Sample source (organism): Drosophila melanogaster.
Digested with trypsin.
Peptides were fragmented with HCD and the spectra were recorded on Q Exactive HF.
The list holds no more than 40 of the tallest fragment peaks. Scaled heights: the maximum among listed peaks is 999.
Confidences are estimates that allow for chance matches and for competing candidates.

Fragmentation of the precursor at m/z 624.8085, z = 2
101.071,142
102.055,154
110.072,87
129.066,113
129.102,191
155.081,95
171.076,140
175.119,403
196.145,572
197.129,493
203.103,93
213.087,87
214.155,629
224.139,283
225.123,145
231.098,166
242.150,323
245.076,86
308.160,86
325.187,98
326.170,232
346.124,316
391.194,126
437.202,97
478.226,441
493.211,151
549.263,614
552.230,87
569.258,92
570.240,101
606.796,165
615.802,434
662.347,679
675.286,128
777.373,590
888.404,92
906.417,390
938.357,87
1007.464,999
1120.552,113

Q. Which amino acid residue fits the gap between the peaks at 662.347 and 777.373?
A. Observed difference: 115.026. Matching residue: aspartate (D). Residue mass: 115.027.

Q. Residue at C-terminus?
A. Arginine, R.

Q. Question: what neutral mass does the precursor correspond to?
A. The expression (m/z − 1.00728) × 2 evaluates to 1247.602 Da.

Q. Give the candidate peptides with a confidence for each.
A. QLTEDLASSER
Match confidence: 99%

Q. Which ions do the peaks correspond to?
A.
101.071,a1
102.055,imm. E
175.119,y1
203.103,internal TE-CO
213.087,internal TE-H2O
214.155,a2
224.139,b2-H2O
225.123,b2-NH3
231.098,internal TE
242.150,b2
245.076,internal ED
325.187,b3-H2O
326.170,b3-NH3
346.124,internal TED
391.194,y3
478.226,y4
549.263,y5
569.258,b5-H2O
570.240,b5-NH3
615.802,parent-H2O^2+
662.347,y6
777.373,y7
888.404,y8-H2O
906.417,y8
1007.464,y9
1120.552,y10